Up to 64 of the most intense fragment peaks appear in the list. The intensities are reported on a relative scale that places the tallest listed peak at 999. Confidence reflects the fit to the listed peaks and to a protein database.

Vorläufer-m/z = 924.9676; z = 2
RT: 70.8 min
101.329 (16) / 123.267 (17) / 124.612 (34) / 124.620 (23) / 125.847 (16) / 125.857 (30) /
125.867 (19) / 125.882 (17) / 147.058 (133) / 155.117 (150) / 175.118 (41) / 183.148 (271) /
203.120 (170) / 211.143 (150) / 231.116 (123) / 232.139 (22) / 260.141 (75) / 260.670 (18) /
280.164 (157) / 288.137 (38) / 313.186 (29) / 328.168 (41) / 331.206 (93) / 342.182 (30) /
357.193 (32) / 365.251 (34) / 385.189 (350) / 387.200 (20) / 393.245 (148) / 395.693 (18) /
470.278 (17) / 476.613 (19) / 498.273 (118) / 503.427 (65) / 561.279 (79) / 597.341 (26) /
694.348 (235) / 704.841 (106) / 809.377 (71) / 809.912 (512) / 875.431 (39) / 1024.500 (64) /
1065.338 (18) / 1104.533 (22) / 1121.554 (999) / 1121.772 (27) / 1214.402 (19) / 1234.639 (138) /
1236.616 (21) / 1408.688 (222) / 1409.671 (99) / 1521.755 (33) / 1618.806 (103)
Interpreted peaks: 175.118 y1 +R, 232.139 y2 +G, 331.206 y3 +V, 694.348 y6 +YAE, 809.377 y7 +D, 1024.500 y9 +SK, 1121.554 y10 +P, 561.279 y10^2+, 1234.639 y11 +L, 1408.688 y12 +C(pam), 704.841 y12^2+, 1521.755 y13 +I, 1618.806 y14 +P, 809.912 y14^2+, 875.431 y15^2+ +M, 231.116 b2 +VM, 328.168 b3 +P, 1104.533 y10-NH3, 203.120 a2, 183.148 internal PI-CO, 211.143 internal PI, 260.141 internal IC(pam)-CO, 288.137 internal IC(pam), 313.186 internal PSK, 342.182 internal MPI, 385.189 internal PIC(pam), 498.273 internal PIC(pam)L
Top candidate: VMPIC(pam)LPSKDYAEVGR - 90%
PTMs: propionamide on C5
Calculated monoisotopic mass: 1847.9274 Da
Error: -3.6 ppm
Matched intensity: 78%
Protein match: Haptoglobin (HP, P00738)
Position in protein: 262-277
Taxon: Homo sapiens
Observed mass: 1847.921 Da
Order not shown by the fragments: S8-K9, Y11-E13

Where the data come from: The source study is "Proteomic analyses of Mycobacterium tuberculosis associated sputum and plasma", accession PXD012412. Species listed for the study: Mycobacterium tuberculosis and Homo sapiens. Proteolytic enzyme: trypsin. Run on Q Exactive, fragmented with HCD.